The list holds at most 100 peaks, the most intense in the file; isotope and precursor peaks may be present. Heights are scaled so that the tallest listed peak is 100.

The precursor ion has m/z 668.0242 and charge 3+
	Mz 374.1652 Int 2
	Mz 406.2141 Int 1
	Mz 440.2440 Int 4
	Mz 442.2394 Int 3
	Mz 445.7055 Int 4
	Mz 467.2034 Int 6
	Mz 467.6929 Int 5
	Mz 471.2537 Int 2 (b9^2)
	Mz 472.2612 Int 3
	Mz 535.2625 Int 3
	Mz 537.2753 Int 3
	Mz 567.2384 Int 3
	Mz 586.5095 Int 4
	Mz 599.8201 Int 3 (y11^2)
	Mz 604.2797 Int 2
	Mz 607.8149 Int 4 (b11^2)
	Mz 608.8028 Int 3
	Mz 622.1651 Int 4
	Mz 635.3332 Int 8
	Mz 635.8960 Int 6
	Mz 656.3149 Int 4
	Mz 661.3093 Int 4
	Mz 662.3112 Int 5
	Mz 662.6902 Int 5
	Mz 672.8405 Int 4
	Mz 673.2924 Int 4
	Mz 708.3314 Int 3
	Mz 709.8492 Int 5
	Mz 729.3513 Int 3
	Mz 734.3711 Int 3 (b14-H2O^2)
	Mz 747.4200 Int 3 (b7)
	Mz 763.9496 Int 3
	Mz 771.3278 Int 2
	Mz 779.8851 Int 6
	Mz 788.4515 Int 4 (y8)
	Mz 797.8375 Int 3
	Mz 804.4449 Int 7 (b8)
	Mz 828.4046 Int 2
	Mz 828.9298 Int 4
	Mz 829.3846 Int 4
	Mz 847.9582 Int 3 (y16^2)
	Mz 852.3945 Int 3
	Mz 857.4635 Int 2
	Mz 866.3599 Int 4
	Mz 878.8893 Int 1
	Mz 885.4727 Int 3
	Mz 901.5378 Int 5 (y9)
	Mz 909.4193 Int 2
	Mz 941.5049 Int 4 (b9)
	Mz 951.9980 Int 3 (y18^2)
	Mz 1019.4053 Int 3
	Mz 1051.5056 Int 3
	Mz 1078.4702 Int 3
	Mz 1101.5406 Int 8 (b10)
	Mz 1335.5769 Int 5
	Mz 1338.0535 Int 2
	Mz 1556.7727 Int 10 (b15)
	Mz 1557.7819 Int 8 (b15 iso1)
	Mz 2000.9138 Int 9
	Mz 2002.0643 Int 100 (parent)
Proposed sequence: VAHSRPVGHC[Carbamidomethyl]LEAAAVLSK (very likely, 90%)
Modifications: carbamidomethylation on C10; Mass error: -3.5 ppm; Explained intensity: 51%; Bonds covered: 8 of 18; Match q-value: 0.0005; Protein: Pyruvate dehydrogenase E1 component subunit beta, mitochondrial (Pdhb, Q9D051); Position in protein: 240-258; Measured neutral mass: 2001.051 Da; Specificity: one end was not made by the enzyme; Order taken from the database: A2-H3, S4-V7, E12-A15, V16-K19

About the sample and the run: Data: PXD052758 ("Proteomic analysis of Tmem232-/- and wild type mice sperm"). Sample from Mus musculus. Sample conditions: material: sperm from caudal epididymis; time: 8 weeks old; multiplexed genotypes: Tmem232 knockout and wild type. Protease for the digest: trypsin. The instrument was timsTOF Pro. Fragment m/z values are singly charged equivalents where a charge could be assigned, and as recorded otherwise.